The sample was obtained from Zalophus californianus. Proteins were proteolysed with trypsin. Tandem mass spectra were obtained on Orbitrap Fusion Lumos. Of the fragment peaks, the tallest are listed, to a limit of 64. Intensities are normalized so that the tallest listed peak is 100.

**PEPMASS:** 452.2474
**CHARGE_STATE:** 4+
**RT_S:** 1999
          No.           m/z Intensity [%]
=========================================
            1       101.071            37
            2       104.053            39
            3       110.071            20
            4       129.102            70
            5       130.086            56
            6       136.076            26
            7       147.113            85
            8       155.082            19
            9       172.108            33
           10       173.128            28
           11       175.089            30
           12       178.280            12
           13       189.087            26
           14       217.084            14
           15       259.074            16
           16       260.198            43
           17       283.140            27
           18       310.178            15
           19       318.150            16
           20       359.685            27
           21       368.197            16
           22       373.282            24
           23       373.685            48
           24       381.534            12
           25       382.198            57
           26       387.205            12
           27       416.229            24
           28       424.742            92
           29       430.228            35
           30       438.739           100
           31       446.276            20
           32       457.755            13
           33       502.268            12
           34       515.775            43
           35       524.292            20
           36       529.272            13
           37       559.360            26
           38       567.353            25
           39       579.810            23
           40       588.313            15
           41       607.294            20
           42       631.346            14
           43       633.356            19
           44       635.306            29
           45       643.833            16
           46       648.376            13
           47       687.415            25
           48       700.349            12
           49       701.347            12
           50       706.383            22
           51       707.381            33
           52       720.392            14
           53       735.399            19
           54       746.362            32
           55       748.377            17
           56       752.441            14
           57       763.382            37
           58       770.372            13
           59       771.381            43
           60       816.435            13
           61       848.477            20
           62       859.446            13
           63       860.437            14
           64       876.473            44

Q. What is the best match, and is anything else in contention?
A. KDERPHLPGQQM(+15.99)ILK - 99%

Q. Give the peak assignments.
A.
101.071 → Imm-Q
104.053 → Imm-M
110.071 → Imm-H
129.102 → y(1)-H2O
130.086 → y(1)-NH3
147.113 → y(1)
155.082 → internal-PG
260.198 → y(2)
283.140 → internal-PGQ
373.282 → y(3)
373.685 → b(6)-NH3^2
382.198 → b(6)^2
430.228 → b(7)-NH3^2
438.739 → b(7)^2
502.268 → internal-QM(+15.99)IL
515.775 → b(9)^2
529.272 → b(4)
579.810 → b(10)^2
631.346 → y(5)-NH3
643.833 → b(11)^2
648.376 → y(5)
746.362 → b(6)-NH3
763.382 → b(6)
816.435 → y(7)-NH3
848.477 → a(7)
859.446 → b(7)-NH3
876.473 → b(7)

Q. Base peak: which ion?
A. m/z 438.739: b(7)^2, the first 7 residues (KDERPHL), charge 2+.